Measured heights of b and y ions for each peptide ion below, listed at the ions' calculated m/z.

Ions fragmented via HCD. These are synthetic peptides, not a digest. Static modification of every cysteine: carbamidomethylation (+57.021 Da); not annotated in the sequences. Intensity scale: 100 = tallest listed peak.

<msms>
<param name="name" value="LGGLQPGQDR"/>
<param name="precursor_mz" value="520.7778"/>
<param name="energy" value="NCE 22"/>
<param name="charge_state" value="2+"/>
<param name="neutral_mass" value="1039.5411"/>
<m_z>171.113 175.119 228.134 290.146 341.218 350.672 407.214 435.725 464.236 469.277 475.226 572.279 700.337 866.437 870.443 927.464</m_z>
<int>3 2 7 2 11 4 1 4 4 34 2 100 17 1 2 3</int>
<ion>"b2" "y1" "b3" "y2" "b4" "y6++" "y7++" "y8++" "y9++" "b5" "y4" "y5" "y6" "b9" "y8" "y9"</ion>
</msms>

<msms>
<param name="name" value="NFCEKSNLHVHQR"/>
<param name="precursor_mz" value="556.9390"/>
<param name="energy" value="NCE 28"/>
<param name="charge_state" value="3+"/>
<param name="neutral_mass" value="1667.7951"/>
<m_z>175.119 262.119 270.156 303.178 338.686 395.228 422.149 440.236 452.249 495.765 539.305 559.812 565.756 624.334 676.364 683.820 704.349 747.849 777.883 880.362 903.491 990.523 993.446</m_z>
<int>4 13 2 5 12 4 6 28 4 16 24 19 15 24 12 2 100 2 11 2 2 3 6</int>
<ion>"y1" "b2" "y4++" "y2" "y5++" "y6++" "b3" "y3" "y7++" "y8++" "y4" "y9++" "b9++" "y10++" "y5" "b11++" "y11++" "b12++" "y12++" "b7" "y7" "y8" "b8"</ion>
</msms>

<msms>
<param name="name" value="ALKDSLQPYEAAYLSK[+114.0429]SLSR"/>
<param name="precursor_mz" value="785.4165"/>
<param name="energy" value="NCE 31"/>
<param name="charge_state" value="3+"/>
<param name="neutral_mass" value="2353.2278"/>
<m_z>175.119 185.128 262.151 352.706 375.235 378.716 396.222 427.243 428.250 452.764 462.267 508.774 515.282 534.296 569.814 573.295 605.333 608.814 628.366 644.333 704.405 725.864 756.425 791.437 799.912 853.478 904.521 1016.541 1067.584 1085.561 1138.621 1145.584 1209.659 1216.621 1287.658 1338.701 1450.721 1501.765 1598.817</m_z>
<int>11 4 14 2 6 7 10 7 8 10 31 4 5 12 5 15 4 14 13 5 24 2 64 100 28 4 68 5 57 8 30 9 25 5 14 17 6 3 8</int>
<ion>"y1" "b2" "y2" "y5++" "y3" "b7++" "y6++" "b8++" "b4" "y7++" "y4" "b9++" "b5" "y8++" "y9++" "b10++" "y10++" "b11++" "b6" "b12++" "y5" "b13++" "b7" "y6" "y13++" "b8" "y7" "b9" "y8" "y18++" "y9" "b10" "y10" "b11" "b12" "y11" "b13" "y12" "y13"</ion>
</msms>

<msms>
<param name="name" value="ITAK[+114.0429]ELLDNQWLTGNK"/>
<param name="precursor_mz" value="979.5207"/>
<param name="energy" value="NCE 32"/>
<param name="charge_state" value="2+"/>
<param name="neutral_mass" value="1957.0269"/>
<m_z>147.113 215.139 261.156 318.177 419.225 528.314 532.309 538.262 657.357 718.388 770.441 836.936 846.447 960.490 1075.517 1188.601 1301.685 1430.727</m_z>
<int>14 12 30 51 99 18 62 20 38 49 33 15 28 44 100 86 93 69</int>
<ion>"y1" "b2" "y2" "y3" "y4" "b4" "y5" "y9++" "b5" "y6" "b6" "y13++" "y7" "y8" "y9" "y10" "y11" "y12"</ion>
</msms>

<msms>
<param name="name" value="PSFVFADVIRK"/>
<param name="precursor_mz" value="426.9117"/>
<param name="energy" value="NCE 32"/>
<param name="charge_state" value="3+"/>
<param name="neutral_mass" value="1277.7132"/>
<m_z>147.113 185.092 258.187 303.214 332.160 416.298 424.753 431.229 474.287 515.366 578.297 630.393 701.430 848.499 947.567</m_z>
<int>25 22 32 17 62 59 15 52 8 61 12 100 88 77 25</int>
<ion>"y1" "b2" "y4++" "y2" "b3" "y3" "y7++" "b4" "y8++" "y4" "b5" "y5" "y6" "y7" "y8"</ion>
</msms>

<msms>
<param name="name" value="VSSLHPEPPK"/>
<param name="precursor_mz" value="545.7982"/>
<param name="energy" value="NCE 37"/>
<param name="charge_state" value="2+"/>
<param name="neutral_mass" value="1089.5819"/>
<m_z>147.113 187.108 244.166 274.140 341.218 352.690 452.748 470.261 524.283 567.314 704.373 750.378 817.457 904.489 991.521</m_z>
<int>7 8 29 3 100 9 3 1 15 31 8 20 3 7 9</int>
<ion>"y1" "b2" "y2" "b3" "y3" "y6++" "y8++" "y4" "b5" "y5" "y6" "b7" "y7" "y8" "y9"</ion>
</msms>

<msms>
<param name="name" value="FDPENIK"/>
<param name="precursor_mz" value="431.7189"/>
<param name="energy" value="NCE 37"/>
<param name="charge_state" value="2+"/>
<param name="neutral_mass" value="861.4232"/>
<m_z>147.113 260.197 263.103 300.671 374.240 503.282 600.335 715.362</m_z>
<int>31 22 24 45 49 43 100 6</int>
<ion>"y1" "y2" "b2" "y5++" "y3" "y4" "y5" "y6"</ion>
</msms>

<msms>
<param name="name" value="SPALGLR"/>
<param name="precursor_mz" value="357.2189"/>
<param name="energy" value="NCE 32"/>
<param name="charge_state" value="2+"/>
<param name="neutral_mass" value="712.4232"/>
<m_z>175.119 185.092 256.129 288.203 313.703 345.224 458.309 529.346 626.398</m_z>
<int>18 20 12 2 19 29 53 100 10</int>
<ion>"y1" "b2" "b3" "y2" "y6++" "y3" "y4" "y5" "y6"</ion>
</msms>

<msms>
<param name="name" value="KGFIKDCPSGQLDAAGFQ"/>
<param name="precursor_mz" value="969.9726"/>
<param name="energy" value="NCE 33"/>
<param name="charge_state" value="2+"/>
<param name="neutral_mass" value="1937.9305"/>
<m_z>147.076 186.124 294.145 333.192 351.166 422.203 446.276 493.241 517.260 574.371 608.267 609.800 666.342 689.398 721.352 723.856 759.375 794.893 823.404 849.429 896.938 946.482 1033.514 1090.516 1218.594 1331.678 1446.705</m_z>
<int>100 7 47 11 13 11 40 6 2 18 4 24 15 17 8 45 27 16 17 21 10 4 7 13 12 8 7</int>
<ion>"y1" "b2" "y2" "b3" "y3" "y4" "b4" "y5" "b9++" "b5" "y6" "b11++" "b12++" "b6" "y7" "b13++" "b14++" "b15++" "b16++" "b7" "b17++" "b8" "b9" "y11" "b11" "b12" "b13"</ion>
</msms>

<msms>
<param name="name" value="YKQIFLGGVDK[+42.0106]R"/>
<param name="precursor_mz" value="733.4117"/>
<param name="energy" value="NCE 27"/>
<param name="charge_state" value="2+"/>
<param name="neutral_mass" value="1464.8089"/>
<m_z>175.119 292.166 345.224 420.224 460.251 533.308 587.833 616.341 651.880 673.363 680.377 786.447 793.461 850.482 933.515 1046.599 1121.599 1174.658</m_z>
<int>11 47 49 42 8 30 13 14 22 100 34 58 38 9 88 47 16 55</int>
<ion>"y1" "b2" "y2" "b3" "y3" "b4" "y10++" "y5" "y11++" "y6" "b5" "y7" "b6" "b7" "y8" "y9" "b10" "y10"</ion>
</msms>